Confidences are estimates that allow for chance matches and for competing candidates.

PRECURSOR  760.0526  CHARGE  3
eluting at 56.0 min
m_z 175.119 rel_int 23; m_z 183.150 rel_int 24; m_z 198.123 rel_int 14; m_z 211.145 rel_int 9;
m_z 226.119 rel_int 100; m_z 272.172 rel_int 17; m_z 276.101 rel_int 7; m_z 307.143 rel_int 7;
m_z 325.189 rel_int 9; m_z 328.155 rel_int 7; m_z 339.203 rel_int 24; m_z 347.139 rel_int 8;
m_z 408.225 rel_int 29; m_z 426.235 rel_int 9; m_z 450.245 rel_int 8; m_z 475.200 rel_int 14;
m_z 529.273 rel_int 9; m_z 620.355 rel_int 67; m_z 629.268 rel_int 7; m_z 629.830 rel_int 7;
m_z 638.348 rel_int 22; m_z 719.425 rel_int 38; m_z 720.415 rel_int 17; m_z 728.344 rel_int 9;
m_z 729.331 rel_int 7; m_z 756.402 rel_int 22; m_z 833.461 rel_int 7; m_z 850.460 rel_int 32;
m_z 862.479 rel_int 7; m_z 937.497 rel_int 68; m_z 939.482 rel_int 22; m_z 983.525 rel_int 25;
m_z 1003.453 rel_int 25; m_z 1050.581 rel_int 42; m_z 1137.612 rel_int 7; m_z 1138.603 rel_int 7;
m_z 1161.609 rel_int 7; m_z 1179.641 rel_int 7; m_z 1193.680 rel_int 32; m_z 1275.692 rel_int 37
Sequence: M[Oxidation]QAQATVEGAPQLSMVGLFQR
Match confidence: almost certain, 99%
Not ruled out: none close
Mass error: +5.0 ppm; Bonds covered: 11 of 20; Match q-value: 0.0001; Measured neutral mass: 2277.136 Da
Assigned peaks:
226.12 internal PQ
937.50 y8
620.36 y5
1050.58 y9
719.43 y6
1275.69 y11
850.46 y7
1003.45 b10
339.20 internal PQL
175.12 y1
638.35 y11++
198.12 internal PQ-CO
475.20 b4
728.34 b7-H2O
426.24 internal PQLS
450.25 y3
347.14 b3
276.10 b2
1161.61 y10-NH3
629.83 y11-NH3++
729.33 b7-NH3
629.27 b6-H2O

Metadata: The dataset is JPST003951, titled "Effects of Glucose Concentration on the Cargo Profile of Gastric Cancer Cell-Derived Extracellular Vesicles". Sample species: Mus musculus. Sample conditions: strain: GAN-KP gastric cancer cells; material: extracellular vesicles from conditioned medium. The proteins were cleaved with trypsin. The instrument used was Q Exactive.